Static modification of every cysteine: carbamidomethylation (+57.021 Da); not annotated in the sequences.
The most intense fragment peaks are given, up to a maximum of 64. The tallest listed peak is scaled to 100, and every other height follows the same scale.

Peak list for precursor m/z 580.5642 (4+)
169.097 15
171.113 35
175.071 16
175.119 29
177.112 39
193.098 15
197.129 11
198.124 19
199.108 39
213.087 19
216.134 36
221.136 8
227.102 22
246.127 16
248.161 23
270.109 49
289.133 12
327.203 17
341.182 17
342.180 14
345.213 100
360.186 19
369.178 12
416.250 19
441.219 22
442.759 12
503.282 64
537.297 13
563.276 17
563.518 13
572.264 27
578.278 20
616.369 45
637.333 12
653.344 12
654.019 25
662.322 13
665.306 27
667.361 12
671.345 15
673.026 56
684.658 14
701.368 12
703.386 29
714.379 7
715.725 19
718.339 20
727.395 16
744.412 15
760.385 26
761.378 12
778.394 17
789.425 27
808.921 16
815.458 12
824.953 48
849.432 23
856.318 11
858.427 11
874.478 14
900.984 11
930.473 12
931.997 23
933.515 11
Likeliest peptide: SSKGPDVAYRVTKDAQLSAPTK
Certainty: confident, 99%
Cleavages seen: 15 of 21 | Protein match: Collagen alpha-1(V) chain (COL5A1, P20908) | Protein positions: 67-88 | Protein's organism: Homo sapiens | Neutral mass: 2318.228 Da
Identified fragments: 345.213: y3, 503.282: y5, 673.026: y19^3+, 270.109: int GPD, 824.953: y15^2+, 616.369: y6, 199.108: int PT, 216.134: int SK, 171.113: int VA, 572.264: b6, 789.425: y14^2+, 654.019: y18^3+, 931.997: y17^2+, 248.161: y2, 213.087: int PD, 360.186: b4, 715.725: y20^3+, 198.124: int SK-H2O, 416.250: y4, 327.203: y3-H2O, 175.071: b2, 727.395: y7-NH3, 671.345: b7, 169.097: int AP, 744.412: y7, 874.478: y16^2+, 342.180: b4-H2O, 369.178: int GPDV, 930.473: y9, 815.458: y8

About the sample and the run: Taxonomy: Homo sapiens. Enzyme: trypsin. Which fragmentation method? HCD.